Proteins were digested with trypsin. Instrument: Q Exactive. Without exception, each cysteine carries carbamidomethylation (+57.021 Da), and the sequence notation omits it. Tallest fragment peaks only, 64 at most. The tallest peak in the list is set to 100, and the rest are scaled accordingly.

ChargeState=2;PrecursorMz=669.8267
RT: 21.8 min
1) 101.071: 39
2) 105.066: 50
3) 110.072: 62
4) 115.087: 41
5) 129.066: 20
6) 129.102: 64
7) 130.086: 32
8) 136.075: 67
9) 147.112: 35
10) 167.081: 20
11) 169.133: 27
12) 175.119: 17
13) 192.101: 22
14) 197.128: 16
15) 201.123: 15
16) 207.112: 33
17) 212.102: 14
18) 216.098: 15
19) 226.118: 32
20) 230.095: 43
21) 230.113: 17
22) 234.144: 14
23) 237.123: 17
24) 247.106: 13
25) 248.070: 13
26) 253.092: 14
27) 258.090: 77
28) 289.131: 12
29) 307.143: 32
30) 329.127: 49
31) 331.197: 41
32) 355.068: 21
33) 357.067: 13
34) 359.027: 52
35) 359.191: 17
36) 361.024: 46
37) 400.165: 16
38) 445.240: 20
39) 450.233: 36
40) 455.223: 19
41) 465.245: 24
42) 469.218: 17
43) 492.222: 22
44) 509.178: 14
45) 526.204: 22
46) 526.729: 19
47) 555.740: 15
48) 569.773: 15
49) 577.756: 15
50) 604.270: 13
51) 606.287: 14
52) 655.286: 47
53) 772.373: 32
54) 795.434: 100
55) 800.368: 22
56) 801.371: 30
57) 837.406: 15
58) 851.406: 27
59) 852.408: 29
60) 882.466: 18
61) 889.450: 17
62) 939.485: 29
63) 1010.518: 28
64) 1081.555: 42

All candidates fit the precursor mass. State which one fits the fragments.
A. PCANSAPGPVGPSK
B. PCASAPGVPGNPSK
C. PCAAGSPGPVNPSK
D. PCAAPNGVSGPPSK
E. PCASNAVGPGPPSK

Option C: PCAAGSPGPVNPSK. Looking at matched b and y ions, we get 7 for A, 9 for B, 12 for C, 9 for D and 7 for E.

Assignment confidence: very high, 99%
Assigned peaks: y8 at 795.434, b2 at 258.090, y1-H2O at 129.102, b3 at 329.127, a2 at 230.095, y12 at 1081.555, y3 at 331.197, y1 at 147.112, y1-NH3 at 130.086, y10 at 939.485, y11 at 1010.518, internal-PGPVN at 465.245, b6-H2O at 526.204, y4 at 445.240, y9 at 882.466, b4 at 400.165, internal-AGS at 216.098, y2 at 234.144